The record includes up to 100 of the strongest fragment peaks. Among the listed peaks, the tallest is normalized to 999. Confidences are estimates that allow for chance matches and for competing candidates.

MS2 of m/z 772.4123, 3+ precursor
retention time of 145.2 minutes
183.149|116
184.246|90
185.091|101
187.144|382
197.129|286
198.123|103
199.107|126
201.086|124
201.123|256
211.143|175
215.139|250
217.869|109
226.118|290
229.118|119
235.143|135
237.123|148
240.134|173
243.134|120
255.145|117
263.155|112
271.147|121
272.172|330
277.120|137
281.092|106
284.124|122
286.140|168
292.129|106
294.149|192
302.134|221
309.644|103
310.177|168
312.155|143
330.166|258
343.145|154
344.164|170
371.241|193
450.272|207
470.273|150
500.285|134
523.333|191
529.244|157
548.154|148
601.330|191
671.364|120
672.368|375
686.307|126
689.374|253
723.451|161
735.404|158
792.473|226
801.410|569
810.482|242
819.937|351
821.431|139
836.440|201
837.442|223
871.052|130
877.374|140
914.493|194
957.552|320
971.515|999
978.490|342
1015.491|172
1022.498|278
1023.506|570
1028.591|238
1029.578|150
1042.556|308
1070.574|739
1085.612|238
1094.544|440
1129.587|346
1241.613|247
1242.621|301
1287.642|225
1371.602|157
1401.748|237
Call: RVPGISISFAGTSAGIEATEVPR
How sure: 0.90
Modified residues: none | Molecular formula: C101H167N29O33 | Monoisotopic mass: 2314.2281 Da | Bonds covered: 16 of 22 | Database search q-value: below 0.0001 | Protein: UDP-N-acetylglucosamine--N-acetylmuramyl-(pentapeptide) pyrophosphoryl-undecaprenol N-acetylglucosamine transferase (murG, Q8KGD4) | Position in protein: 27-49 | Organism: Chlorobaculum tepidum | Measured neutral mass: 2314.215 Da | Stretches of unproven order: R1-I5, S6-I7, P22-R23
Assigned peaks: 272.17 -> y2; 371.24 -> y3; 500.29 -> y4; 601.33 -> y5; 672.37 -> y6; 801.41 -> y7; 914.49 -> y8; 971.52 -> y9; 1042.56 -> y10; 1129.59 -> y11; 1287.64 -> y13; 523.33 -> b5; 723.45 -> b7; 810.48 -> b8; 957.55 -> b9; 1028.59 -> b10; 1085.61 -> b11; 1401.75 -> b15; 255.15 -> y2-NH3; 792.47 -> b8-H2O; 470.27 -> b9-H2O(2+); 284.12 -> internal EAT-H2O; 302.13 -> internal EAT; 312.16 -> internal TEV-H2O; 330.17 -> internal TEV

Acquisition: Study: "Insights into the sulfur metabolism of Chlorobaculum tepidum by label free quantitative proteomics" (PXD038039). The sample originates from Chlorobaculum tepidum TLS. Sample conditions: material: whole cell lysate; time: 40 hours post incubation. Protease for the digest: trypsin. Fragmentation used: HCD.